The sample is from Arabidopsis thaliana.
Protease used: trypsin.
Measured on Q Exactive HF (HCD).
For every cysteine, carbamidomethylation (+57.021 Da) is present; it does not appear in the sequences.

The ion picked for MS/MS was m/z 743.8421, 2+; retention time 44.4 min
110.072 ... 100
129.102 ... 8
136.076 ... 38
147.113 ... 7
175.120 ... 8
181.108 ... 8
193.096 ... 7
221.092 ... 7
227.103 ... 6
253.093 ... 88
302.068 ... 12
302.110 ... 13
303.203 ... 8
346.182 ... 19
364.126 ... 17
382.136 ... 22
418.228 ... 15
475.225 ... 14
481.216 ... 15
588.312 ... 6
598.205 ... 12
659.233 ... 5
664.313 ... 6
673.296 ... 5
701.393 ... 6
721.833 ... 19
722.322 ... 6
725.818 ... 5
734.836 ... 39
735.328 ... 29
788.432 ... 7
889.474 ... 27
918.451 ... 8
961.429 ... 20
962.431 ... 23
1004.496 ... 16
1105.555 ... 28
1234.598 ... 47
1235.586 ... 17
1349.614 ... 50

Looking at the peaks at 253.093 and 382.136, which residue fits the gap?
Delta = 129.043; match: glutamate (E) (residue mass 129.043).

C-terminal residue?
R (arginine).

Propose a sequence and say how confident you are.
* HDETDTSLLENGR (99%)

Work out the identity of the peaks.
mz,ion
110.072,imm(H)
253.093,b2
1349.614,y12
1234.598,y11
734.836,parent-H2O++
735.328,parent-NH3++
1105.555,y10
889.474,y8
382.136,b3
346.182,y3
364.126,b3-H2O
1004.496,y9
475.225,y4
598.205,b5
175.120,y1
788.432,y7
588.312,y5
701.393,y6